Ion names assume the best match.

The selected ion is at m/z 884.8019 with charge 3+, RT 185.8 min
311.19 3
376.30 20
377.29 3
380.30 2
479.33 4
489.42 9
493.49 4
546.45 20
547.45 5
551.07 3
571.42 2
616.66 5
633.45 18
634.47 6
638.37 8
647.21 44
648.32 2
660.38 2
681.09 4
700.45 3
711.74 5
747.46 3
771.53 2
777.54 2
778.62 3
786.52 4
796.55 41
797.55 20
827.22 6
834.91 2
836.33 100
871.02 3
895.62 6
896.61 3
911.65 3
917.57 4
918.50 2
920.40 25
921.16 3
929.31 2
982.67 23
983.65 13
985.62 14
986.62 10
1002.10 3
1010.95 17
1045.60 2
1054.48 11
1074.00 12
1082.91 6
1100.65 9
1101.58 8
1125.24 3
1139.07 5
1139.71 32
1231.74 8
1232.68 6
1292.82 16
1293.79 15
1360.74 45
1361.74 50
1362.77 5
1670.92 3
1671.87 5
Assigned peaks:
  376.30 y1
  489.42 y2
  546.45 y3
  633.45 y4
  796.55 y5
  895.62 y6
  982.67 y7
  1292.82 y10
  647.21 y10++
  711.74 y11++
  571.42 b3
  700.45 b4
  771.53 b5
  985.62 b7
  1100.65 b8
  1231.74 b9
  1360.74 b10
  681.09 b10++
  786.52 b12++
  1670.92 b13
  836.33 b13++
  1010.95 b16++
  1054.48 b17++
  1139.07 b19++
  778.62 y5-H2O
  1074.00 b18-H2O++ or b18-NH3++
  377.29 y1 isotope
  547.45 y3 isotope
  634.47 y4 isotope
  797.55 y5 isotope
  896.61 y6 isotope
  983.65 y7 isotope
  986.62 b7 isotope
  1232.68 b9 isotope
  1293.79 y10 isotope
ID: [+229.1629]-IVEEADVDMEPNVSVYSGLK[+229.1629] 99%
Modifications: a TMT 6/10/11-plex tag on the N-terminus and a TMT 6/10/11-plex tag on K20
Formula: C111[13C]8H192N24[15N]2O39S
Theoretical neutral mass: 2651.3770 Da
Precursor mass error: +2.6 ppm
From protein: Integrator complex subunit 2 (INTS2, Q9H0H0)
Measured neutral mass: 2651.384 Da
Order taken from the database: I1-E3, D6-V7, P11-N12

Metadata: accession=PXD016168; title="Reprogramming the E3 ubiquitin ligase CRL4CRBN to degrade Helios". The material is from Homo sapiens. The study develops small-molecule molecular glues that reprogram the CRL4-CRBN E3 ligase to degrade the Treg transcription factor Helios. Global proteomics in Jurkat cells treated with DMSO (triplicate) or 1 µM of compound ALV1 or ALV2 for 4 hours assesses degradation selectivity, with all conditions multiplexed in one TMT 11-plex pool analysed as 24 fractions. The proteins were cleaved with trypsin. Recorded with CID fragmentation (instrument: Orbitrap Fusion Lumos). Fragment masses are of low resolution, good to about 0.5 m/z.